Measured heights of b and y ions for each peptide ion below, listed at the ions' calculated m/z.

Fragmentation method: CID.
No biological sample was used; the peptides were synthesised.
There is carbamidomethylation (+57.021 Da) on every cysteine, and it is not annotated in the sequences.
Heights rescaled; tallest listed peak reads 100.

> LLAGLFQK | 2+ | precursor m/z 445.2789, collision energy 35
147.1128 = 2 = y1
227.1754 = 37 = b2
298.2125 = 7 = b3
332.1949 = 3 = y6²⁺
355.2340 = 3 = b4
388.7369 = 31 = y7²⁺
422.2398 = 7 = y3
468.3181 = 3 = b5
535.3239 = 2 = y4
592.3453 = 13 = y5
663.3824 = 100 = y6
743.4450 = 3 = b7
776.4665 = 4 = y7

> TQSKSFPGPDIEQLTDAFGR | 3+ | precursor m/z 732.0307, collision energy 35
230.1135 = 5 = b2
232.1404 = 13 = y2
317.1456 = 1 = b3
333.6639 = 4 = y6²⁺
340.1741 = 2 = b6²⁺
379.2088 = 18 = y3
388.7005 = 2 = b7²⁺
390.2060 = 3 = y7²⁺
417.2112 = 2 = b8²⁺
445.2405 = 10 = b4
450.2459 = 28 = y4
454.2352 = 8 = y8²⁺
465.7376 = 1 = b9²⁺
518.7565 = 3 = y9²⁺
523.2511 = 16 = b10²⁺
532.2725 = 6 = b5
565.2729 = 39 = y5
575.2986 = 6 = y10²⁺
579.7931 = 9 = b11²⁺
632.8120 = 2 = y11²⁺
644.3144 = 31 = b12²⁺
666.3206 = 100 = y6
679.3409 = 59 = b6
681.3384 = 18 = y12²⁺
708.3437 = 31 = b13²⁺
709.8492 = 11 = y13²⁺
758.3755 = 90 = y14²⁺
764.8857 = 50 = b14²⁺
776.3937 = 4 = b7
779.4046 = 41 = y7
815.4096 = 20 = b15²⁺
831.9097 = 9 = y15²⁺
833.4152 = 12 = b8
872.9230 = 27 = b16²⁺
875.4258 = 4 = y16²⁺
907.4632 = 30 = y8
908.4416 = 45 = b17²⁺
930.4680 = 2 = b9
939.4733 = 5 = y17²⁺
981.9758 = 35 = b18²⁺
982.9893 = 58 = y18²⁺
1010.4866 = 9 = b19²⁺
1036.5059 = 20 = y9
1045.4949 = 8 = b10
1047.0186 = 4 = y19²⁺
1149.5898 = 4 = y10
1158.5790 = 9 = b11
1264.6168 = 1 = y11
1287.6216 = 4 = b12

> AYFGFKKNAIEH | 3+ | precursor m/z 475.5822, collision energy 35
156.0768 = 3 = y1
235.1077 = 12 = b2
285.1194 = 1 = y2
356.1928 = 2 = y6²⁺
382.1761 = 2 = b3
398.2034 = 29 = y3
420.2403 = 2 = y7²⁺
439.1976 = 1 = b4
469.2405 = 1 = y4
493.7745 = 5 = y8²⁺
514.2716 = 3 = b9²⁺
522.2853 = 29 = y9²⁺
583.2834 = 3 = y5
595.8195 = 100 = y10²⁺
635.3350 = 4 = b11²⁺
677.3511 = 9 = y11²⁺
711.3784 = 2 = y6
842.4559 = 1 = b7

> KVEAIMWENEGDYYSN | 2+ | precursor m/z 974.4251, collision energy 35
357.2133 = 6 = b3
383.1561 = 15 = y3
428.2504 = 10 = b4
541.3344 = 68 = b5
546.2195 = 10 = y4
644.3055 = 8 = b11²⁺
661.2464 = 3 = y5
672.3749 = 77 = b6
701.8190 = 8 = b12²⁺
718.2679 = 17 = y6
783.3506 = 14 = b13²⁺
847.3104 = 17 = y7
858.4542 = 100 = b7
864.8823 = 45 = b14²⁺
908.3984 = 56 = b15²⁺
961.3534 = 34 = y8
987.4968 = 44 = b8
1090.3960 = 64 = y9
1101.5398 = 19 = b9
1230.5823 = 42 = b10
1276.4753 = 74 = y10
1287.6038 = 8 = b11
1402.6307 = 27 = b12
1407.5157 = 56 = y11
1520.5999 = 9 = y12
1565.6941 = 39 = b13
1591.6370 = 6 = y13
1720.6796 = 3 = y14
1728.7574 = 21 = b14

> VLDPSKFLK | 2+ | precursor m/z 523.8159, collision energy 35
213.1598 = 22 = b2
260.1969 = 4 = y2
311.6998 = 2 = y5²⁺
328.1867 = 29 = b3
360.2262 = 37 = y6²⁺
394.2211 = 2 = b7²⁺
407.2653 = 6 = y3
417.7396 = 68 = y7²⁺
450.7631 = 3 = b8²⁺
474.2816 = 40 = y8²⁺
512.2715 = 3 = b5
535.3602 = 2 = y4
622.3923 = 4 = y5
640.3665 = 3 = b6
719.4450 = 100 = y6
787.4349 = 5 = b7
834.4720 = 82 = y7
900.5189 = 14 = b8
947.5560 = 5 = y8

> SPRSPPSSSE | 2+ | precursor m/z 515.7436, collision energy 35
148.0604 = 5 = y1
185.0921 = 3 = b2
235.0925 = 50 = y2
263.1426 = 3 = b5²⁺
311.6690 = 5 = b6²⁺
322.1245 = 14 = y3
341.1932 = 24 = b3
398.7010 = 5 = b8²⁺
409.1565 = 8 = y4
428.2252 = 40 = b4
442.2170 = 71 = b9²⁺
472.2276 = 10 = y9²⁺
506.2093 = 100 = y5
525.2780 = 6 = b5
603.2620 = 30 = y6
622.3307 = 9 = b6
690.2941 = 27 = y7
709.3628 = 63 = b7
796.3948 = 85 = b8
846.3952 = 4 = y8
883.4268 = 38 = b9

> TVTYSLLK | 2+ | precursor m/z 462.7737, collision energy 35
201.1234 = 25 = b2
302.1711 = 2 = b3
623.3763 = 5 = y5
724.4240 = 100 = y6

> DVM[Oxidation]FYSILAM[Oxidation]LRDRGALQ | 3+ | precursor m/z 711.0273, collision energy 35
215.1026 = 2 = b2
260.1605 = 1 = y2
362.1380 = 12 = b3
464.7698 = 2 = y8²⁺
509.2065 = 6 = b4
538.2875 = 7 = y9²⁺
544.3202 = 3 = y5
573.8060 = 10 = y10²⁺
630.3481 = 13 = y11²⁺
659.3471 = 4 = y6
672.2698 = 10 = b5
686.8901 = 20 = y12²⁺
730.4061 = 47 = y13²⁺
759.3018 = 3 = b6
794.3809 = 2 = b13²⁺
811.9378 = 57 = y14²⁺
815.4482 = 2 = y7
872.3859 = 1 = b7
885.4720 = 95 = y15²⁺
900.9422 = 1 = b15²⁺
936.4608 = 8 = b16²⁺
958.9897 = 100 = y16²⁺
985.4699 = 2 = b8
993.0028 = 24 = b17²⁺
1008.5239 = 1 = y17²⁺
1056.5071 = 1 = b9
1146.6049 = 3 = y10

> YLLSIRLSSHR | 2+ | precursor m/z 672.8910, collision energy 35
277.1547 = 20 = b2
300.1666 = 2 = y5²⁺
312.1779 = 5 = y2
373.7316 = 2 = b6²⁺
378.2172 = 2 = y6²⁺
390.2387 = 4 = b3
399.2099 = 7 = y3
434.7592 = 3 = y7²⁺
473.7896 = 2 = b8²⁺
477.2708 = 4 = b4
478.2752 = 7 = y8²⁺
486.2419 = 17 = y4
517.3057 = 5 = b9²⁺
534.8173 = 8 = y9²⁺
585.8351 = 11 = b10²⁺
590.3548 = 4 = b5
591.3593 = 8 = y10²⁺
599.3260 = 34 = y5
746.4559 = 19 = b6
755.4271 = 5 = y6
859.5400 = 8 = b7
868.5112 = 3 = y7
946.5720 = 9 = b8
955.5432 = 3 = y8
1033.6040 = 23 = b9
1068.6272 = 3 = y9
1170.6630 = 100 = b10

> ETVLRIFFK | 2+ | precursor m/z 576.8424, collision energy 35
231.0975 = 7 = b2
294.1812 = 46 = y2
330.1660 = 4 = b3
412.2631 = 5 = y6²⁺
441.2496 = 26 = y3
461.7973 = 34 = y7²⁺
503.7896 = 6 = b8²⁺
512.3211 = 78 = y8²⁺
554.3337 = 25 = y4
599.3511 = 18 = b5
710.4348 = 28 = y5
712.4352 = 26 = b6
823.5189 = 42 = y6
859.5036 = 93 = b7
922.5873 = 32 = y7
1006.5720 = 100 = b8
1023.6349 = 4 = y8